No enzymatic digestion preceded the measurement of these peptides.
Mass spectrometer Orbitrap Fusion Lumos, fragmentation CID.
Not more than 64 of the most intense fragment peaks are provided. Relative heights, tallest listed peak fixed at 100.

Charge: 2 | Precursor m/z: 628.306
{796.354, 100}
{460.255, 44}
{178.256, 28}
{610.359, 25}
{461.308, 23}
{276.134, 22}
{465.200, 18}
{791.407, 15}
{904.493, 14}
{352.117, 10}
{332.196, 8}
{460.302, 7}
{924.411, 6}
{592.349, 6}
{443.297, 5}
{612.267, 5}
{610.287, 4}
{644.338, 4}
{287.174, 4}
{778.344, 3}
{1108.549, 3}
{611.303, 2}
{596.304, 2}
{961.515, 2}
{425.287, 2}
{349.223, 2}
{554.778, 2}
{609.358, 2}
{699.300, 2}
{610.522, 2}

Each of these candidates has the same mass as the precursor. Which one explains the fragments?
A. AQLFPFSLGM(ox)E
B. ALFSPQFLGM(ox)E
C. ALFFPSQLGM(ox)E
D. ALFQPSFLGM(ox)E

Chosen: D (ALFQPSFLGM(ox)E). How many b and y ions does each candidate match? 9 for A, 10 for B, 8 for C and 13 for D.

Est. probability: 0.99
Peak identities:
276.134,int(FQ)
332.196,b3
352.117,y3
460.255,b4
465.200,y4
596.304,p-64^2
612.267,y5
644.338,b6
699.300,y6
778.344,y7-18
791.407,b7
796.354,y7
904.493,b8
924.411,y8
961.515,b9
1108.549,b10